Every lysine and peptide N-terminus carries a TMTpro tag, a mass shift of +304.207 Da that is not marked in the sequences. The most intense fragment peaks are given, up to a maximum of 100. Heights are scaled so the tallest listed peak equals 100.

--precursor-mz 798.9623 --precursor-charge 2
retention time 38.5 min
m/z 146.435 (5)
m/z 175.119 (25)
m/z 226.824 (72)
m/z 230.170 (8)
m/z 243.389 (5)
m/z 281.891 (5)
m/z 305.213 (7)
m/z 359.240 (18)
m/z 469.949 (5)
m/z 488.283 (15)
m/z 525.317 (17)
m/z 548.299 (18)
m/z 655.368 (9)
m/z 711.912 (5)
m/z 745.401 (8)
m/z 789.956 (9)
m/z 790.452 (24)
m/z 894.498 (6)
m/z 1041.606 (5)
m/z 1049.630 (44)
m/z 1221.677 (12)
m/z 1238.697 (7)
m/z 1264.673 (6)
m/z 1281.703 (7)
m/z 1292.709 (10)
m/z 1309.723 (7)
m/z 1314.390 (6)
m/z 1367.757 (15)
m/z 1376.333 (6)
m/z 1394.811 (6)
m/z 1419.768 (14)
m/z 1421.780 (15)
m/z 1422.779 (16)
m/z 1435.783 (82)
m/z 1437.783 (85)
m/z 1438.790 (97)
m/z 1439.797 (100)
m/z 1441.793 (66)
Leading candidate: AGDKEEAIR
Probability: 0.99
Mods: only the fixed ones | Molecular formula: C56[13C]14H119N15[15N]4O22 | Calculated monoisotopic mass: 1595.9128 Da | Precursor mass error: -1.7 ppm
Interpreted peaks:
175.12 y1
359.24 y3
488.28 y4
1049.63 y6
525.32 y6²⁺
1221.68 y8
548.30 b3
1238.70 b6
1309.72 b7
655.37 b7²⁺
711.91 b8²⁺
1292.71 b7-NH3
789.96 parent-H2O²⁺
790.45 parent-NH3²⁺
305.21 intact tag

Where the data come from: Enzymatic digestion was performed using trypsin. What were the spectra measured on? Orbitrap Fusion Lumos.